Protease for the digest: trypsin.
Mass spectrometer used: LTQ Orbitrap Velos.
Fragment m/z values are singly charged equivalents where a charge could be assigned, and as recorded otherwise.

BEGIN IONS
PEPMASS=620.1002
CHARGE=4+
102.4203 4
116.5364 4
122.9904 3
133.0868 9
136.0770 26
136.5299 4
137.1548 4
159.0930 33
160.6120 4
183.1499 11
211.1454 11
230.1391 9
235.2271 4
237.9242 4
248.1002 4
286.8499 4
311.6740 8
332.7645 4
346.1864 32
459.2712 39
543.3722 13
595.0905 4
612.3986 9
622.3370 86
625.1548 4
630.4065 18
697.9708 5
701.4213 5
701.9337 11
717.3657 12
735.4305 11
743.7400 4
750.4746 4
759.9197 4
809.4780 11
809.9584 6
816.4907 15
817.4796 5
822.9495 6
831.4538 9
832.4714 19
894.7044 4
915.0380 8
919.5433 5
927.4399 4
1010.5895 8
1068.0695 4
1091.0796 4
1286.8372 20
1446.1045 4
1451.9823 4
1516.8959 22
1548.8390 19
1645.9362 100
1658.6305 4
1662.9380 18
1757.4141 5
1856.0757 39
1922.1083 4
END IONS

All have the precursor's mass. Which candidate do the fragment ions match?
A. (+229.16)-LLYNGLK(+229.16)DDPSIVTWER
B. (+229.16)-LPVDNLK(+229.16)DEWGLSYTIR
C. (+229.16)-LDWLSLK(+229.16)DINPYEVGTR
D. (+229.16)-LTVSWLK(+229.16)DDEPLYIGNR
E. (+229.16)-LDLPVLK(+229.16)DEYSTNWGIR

Which one? D, (+229.16)-LTVSWLK(+229.16)DDEPLYIGNR. How many b and y ions match? 1 for A, 1 for B, 1 for C, 16 for D and 1 for E.

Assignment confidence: 99%
Ion assignments: immonium Y 136.0770, immonium W 159.0930, internal PL-CO 183.1499, internal PL 211.1454, y4++ 230.1391, y5++ 311.6740, y3+ 346.1864, y4+ 459.2712, b3+ 543.3722, b4-H2O+ 612.3986, y5+ 622.3370, b4+ 630.4065, internal K(+229.16)DDE 717.3657, y6+ 735.4305, b5+ 816.4907, y12-NH3++ 822.9495, y12++ 831.4538, y7+ 832.4714, b12-H2O++ 919.5433, y16++ 1068.0695, b7+ 1286.8372, b9+ 1516.8959, y11+ 1548.8390, b10+ 1645.9362, b12+ 1856.0757